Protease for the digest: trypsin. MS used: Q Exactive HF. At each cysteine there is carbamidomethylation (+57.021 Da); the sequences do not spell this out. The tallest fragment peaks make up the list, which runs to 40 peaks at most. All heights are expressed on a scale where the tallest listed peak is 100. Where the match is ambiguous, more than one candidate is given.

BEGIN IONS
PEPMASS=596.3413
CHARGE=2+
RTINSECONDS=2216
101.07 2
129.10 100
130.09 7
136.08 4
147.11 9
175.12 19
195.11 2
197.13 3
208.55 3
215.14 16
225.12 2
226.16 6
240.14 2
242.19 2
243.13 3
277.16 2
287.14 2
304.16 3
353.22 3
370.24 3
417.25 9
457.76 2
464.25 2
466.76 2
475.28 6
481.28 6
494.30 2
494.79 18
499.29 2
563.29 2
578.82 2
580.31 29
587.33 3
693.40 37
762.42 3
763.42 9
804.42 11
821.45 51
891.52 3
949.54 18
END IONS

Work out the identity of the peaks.
101.07 (imm Q) | 136.08 (imm Y) | 175.12 (y1) | 215.14 (a2) | 225.12 (b2-H2O) | 242.19 (LK internal) | 243.13 (b2) | 277.16 (LY internal) | 287.14 (y2-NH3) | 304.16 (y2) | 353.22 (b3-H2O) | 370.24 (LKQ internal) | 417.25 (y3) | 466.76 (y7-NH3 2+) | 475.28 (y7 2+) | 481.28 (b4-H2O) | 563.29 (y4-NH3) | 580.31 (y4) | 587.33 (parent-H2O 2+) | 693.40 (y5) | 804.42 (y6-NH3) | 821.45 (y6) | 949.54 (y7)

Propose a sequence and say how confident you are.
ELKQLYLER
Chance of being right: 0.99
Next best: n/a

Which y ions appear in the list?
y1, y2, y3, y4, y5, y6 and y7.

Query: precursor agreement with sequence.
The m/z should be 596.3402 in theory, so the error is +1.8 ppm.

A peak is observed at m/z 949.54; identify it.
The peak at m/z 949.54 comes from y7, that is, the last 7 residues (KQLYLER), charge 1+.